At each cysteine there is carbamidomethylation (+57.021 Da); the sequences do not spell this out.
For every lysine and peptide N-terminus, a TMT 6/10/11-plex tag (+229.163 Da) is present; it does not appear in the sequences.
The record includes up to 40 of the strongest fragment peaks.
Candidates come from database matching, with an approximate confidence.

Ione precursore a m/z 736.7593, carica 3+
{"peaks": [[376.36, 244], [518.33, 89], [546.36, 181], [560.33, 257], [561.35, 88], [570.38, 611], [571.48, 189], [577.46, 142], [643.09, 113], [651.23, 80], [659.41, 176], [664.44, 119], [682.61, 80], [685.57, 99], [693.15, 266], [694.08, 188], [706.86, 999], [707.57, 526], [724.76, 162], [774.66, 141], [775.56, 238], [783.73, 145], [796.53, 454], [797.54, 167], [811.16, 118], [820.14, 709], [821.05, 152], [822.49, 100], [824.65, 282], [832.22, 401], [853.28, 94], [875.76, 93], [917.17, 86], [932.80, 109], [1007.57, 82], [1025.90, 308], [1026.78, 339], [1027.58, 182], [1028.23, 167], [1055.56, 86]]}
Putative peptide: DNSPPPAFKPEPPK
Match confidence: 99%
Mods: only the fixed ones | Elemental formula: C94[13C]12H165N20[15N]3O27 | Precursor mass error: +0.1 ppm | Share of listed intensity explained: 54% | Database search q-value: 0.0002 | Source protein: Tight junction protein 2 (TJP2, Q9UDY2) | Protein's organism: Homo sapiens | Precursor neutral mass: 2207.256 Da | Order not fixed by the main ion series: P5-A7, P10-E11
Peak assignments:
b9 2+ 706.86
b11 2+ 820.14
y3 570.38
y5 796.53
y11 2+ 832.22
y1 376.36
y3 isotope 571.48
b3 546.36
y5 isotope 797.54
y10 2+ 783.73
y6 2+ 577.46
b11-H2O 2+ 811.16
y13 2+ 932.80
y12 2+ 875.76
a3 518.33
b13 2+ 917.17
b8 1055.56
y7 2+ 651.23

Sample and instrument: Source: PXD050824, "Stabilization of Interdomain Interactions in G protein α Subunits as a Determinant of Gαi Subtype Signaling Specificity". The sample material stems from Homo sapiens. Digestion: trypsin. Spectra were acquired by CID fragmentation; the instrument was Orbitrap Fusion. MS2 resolution: low (0.5 m/z tolerance).